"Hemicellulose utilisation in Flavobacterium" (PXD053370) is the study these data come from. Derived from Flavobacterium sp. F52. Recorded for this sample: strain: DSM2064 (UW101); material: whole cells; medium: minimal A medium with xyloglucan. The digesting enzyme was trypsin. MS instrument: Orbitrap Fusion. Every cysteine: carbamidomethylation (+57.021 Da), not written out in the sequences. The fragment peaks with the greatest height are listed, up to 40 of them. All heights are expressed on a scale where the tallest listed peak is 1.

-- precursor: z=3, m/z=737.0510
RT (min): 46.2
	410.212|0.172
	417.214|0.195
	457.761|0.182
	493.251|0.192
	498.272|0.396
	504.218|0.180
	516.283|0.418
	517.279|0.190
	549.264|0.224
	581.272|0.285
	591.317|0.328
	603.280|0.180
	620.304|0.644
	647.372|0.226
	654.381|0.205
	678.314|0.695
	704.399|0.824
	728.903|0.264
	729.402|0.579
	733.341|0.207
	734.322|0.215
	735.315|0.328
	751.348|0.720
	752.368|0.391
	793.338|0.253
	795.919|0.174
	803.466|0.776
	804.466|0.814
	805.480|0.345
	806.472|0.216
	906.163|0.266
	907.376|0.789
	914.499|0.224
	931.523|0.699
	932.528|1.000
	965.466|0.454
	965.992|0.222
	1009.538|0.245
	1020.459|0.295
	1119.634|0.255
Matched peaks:
* 907.376 = y8+
* 678.314 = y6+
* 516.283 = b5-H2O+
* 1020.459 = y9+
* 793.338 = y7+
* 647.372 = b6+
* 417.214 = b4-H2O+
Peptide candidates: {"SFISVLILQGMINDPSTDMK": "90%"}
Calculated mass: 2208.1170 Da
Precursor error: +6.4 ppm
Explained intensity: 19%
Bonds covered: 5 of 19
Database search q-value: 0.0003
Precursor neutral mass: 2208.131 Da
Order taken from the database: S1-L6, I7-M11, P15-K20
Likely interfering peptide: ASIYNAMPIESVQVLVDVMK, charge 3, m/z 736.38; its peaks: b5+ 549.264, y5+ 591.317, b6+ 620.304, y6+ 704.399, y7+ 803.466, y8+ 931.523